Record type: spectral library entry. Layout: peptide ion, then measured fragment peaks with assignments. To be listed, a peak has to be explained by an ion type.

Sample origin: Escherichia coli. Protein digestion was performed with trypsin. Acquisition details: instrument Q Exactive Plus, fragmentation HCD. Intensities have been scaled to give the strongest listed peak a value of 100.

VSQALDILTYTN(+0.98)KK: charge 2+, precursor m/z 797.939
(129.1021; 46) "y1-H2O"
(147.1124; 25) "y1"
(159.1123; 10) "a2"
(169.0966; 8) "b2-H2O"
(187.1072; 12) "b2"
(216.0978; 13) "internal SQ"
(275.2070; 100) "y2"
(287.1349; 43) "internal SQA"
(297.1550; 34) "b3-H2O"
(315.1671; 35) "b3"
(386.2033; 47) "b4"
(390.2367; 49) "y3"
(400.2189; 13) "internal SQAL"
(491.2824; 25) "y4"
(499.2868; 11) "b5"
(614.3159; 8) "b6"
(654.3514; 31) "y5"
(704.8831; 19) "y12^2+"
(748.3926; 11) "y13^2+"
(755.3947; 44) "y6"
(788.9320; 12) "precursor-H2O^2+"
(789.4219; 9) "precursor-NH3^2+"
(868.4818; 50) "y7"
(981.5675; 26) "y8"
(1096.5867; 80) "y9"
(1209.6680; 61) "y10"
(1280.7058; 45) "y11"
Conf.: 0.99

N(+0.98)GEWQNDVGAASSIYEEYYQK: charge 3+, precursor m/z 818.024
(201.1226; 8) "internal SI"
(257.1607; 5) "y2-H2O"
(258.1450; 12) "y2-NH3"
(275.1711; 12) "y2"
(292.1284; 11) "internal YQ"
(293.1113; 14) "internal YE"
(302.0969; 15) "b3"
(422.1570; 13) "internal YEE"
(438.2348; 31) "y3"
(601.2957; 21) "y4"
(616.2367; 9) "b5"
(730.3421; 25) "y5"
(841.3724; 5) "y6-H2O"
(845.3054; 16) "b7"
(859.3815; 37) "y6"
(927.3575; 10) "b8-NH3"
(944.3719; 21) "b8"
(1001.3951; 29) "b9"
(1022.4464; 100) "y7"
(1055.4214; 8) "b10-NH3"
(1072.4254; 19) "b10"
(1135.5232; 18) "y8"
(1143.4725; 10) "b11"
(1309.6019; 16) "y10"
Conf.: 0.95

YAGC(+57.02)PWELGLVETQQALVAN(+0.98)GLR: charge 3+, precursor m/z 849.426
(175.1189; 20) "y1"
(207.1122; 13) "a2"
(229.1178; 15) "internal VE"
(230.1132; 19) "internal TQ"
(235.1071; 17) "b2"
(257.1240; 13) "internal QQ"
(345.2240; 76) "y3"
(358.1718; 11) "internal TQQ"
(413.1826; 17) "internal PWE"
(424.1635; 16) "a4"
(452.1588; 34) "b4"
(460.2509; 31) "y4"
(526.2682; 12) "internal PWEL"
(531.2881; 86) "y5"
(630.3559; 100) "y6"
(743.4396; 92) "y7"
(814.4786; 87) "y8"
(864.3320; 20) "b7"
(925.5133; 14) "y9-NH3"
(942.5337; 71) "y9"
(977.4174; 26) "b8"
(1034.4365; 20) "b9"
(1070.5907; 21) "y10"
(1147.5258; 34) "b10"
(1171.6405; 22) "y11"
(1246.5955; 25) "b11"
(1300.6890; 23) "y12"
Conf.: 0.99